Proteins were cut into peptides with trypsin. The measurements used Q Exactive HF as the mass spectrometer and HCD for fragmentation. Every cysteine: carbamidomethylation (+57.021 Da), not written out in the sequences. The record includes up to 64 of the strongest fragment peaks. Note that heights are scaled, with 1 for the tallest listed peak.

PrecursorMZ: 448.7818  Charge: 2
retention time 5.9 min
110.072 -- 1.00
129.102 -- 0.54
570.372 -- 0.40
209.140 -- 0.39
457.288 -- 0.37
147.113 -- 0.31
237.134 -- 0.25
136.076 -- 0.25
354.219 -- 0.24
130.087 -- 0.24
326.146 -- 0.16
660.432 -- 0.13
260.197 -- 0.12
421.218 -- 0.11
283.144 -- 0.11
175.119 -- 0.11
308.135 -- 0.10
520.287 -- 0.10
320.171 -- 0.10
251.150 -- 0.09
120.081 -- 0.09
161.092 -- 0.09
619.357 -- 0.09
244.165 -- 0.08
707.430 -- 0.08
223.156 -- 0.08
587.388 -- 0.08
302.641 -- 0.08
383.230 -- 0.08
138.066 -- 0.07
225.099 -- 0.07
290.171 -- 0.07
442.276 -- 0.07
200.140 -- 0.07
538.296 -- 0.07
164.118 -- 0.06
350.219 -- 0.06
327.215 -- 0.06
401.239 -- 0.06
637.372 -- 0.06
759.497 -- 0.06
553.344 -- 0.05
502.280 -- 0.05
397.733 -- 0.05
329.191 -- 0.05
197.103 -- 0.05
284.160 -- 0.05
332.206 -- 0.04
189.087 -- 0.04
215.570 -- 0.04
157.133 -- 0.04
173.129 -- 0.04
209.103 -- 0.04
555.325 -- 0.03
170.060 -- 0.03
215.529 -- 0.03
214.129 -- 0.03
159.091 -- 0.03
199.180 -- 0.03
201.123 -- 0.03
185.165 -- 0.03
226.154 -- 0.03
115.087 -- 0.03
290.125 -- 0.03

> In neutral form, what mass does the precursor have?
895.549 Da. Working: subtract the proton mass 1.00728 from the m/z, then multiply by 2.

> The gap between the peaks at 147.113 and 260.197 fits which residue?
Peak-to-peak difference 113.084; matches leucine or isoleucine (L/I), residue mass 113.084.

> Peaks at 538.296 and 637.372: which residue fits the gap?
They sit 99.076 apart, and that matches valine (V) (residue mass 99.068).

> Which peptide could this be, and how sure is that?
HVISTVIK
ID confidence: almost certain, 99%

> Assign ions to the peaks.
imm. H at 110.072 | y1-H2O at 129.102 | y1-NH3 at 130.087 | y1 at 147.113 | a2 at 209.140 | b2 at 237.134 | y2 at 260.197 | b3-H2O at 332.206 | b3 at 350.219 | int(VIST) at 401.239 | b5-H2O at 520.287 | b5 at 538.296 | b6-H2O at 619.357 | b6 at 637.372 | y6 at 660.432 | y7 at 759.497

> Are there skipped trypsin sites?
There are none.

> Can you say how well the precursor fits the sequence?
Theoretical m/z = 448.7818, thus error = -0.1 ppm.

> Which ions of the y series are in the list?
y1, y2, y6 and y7.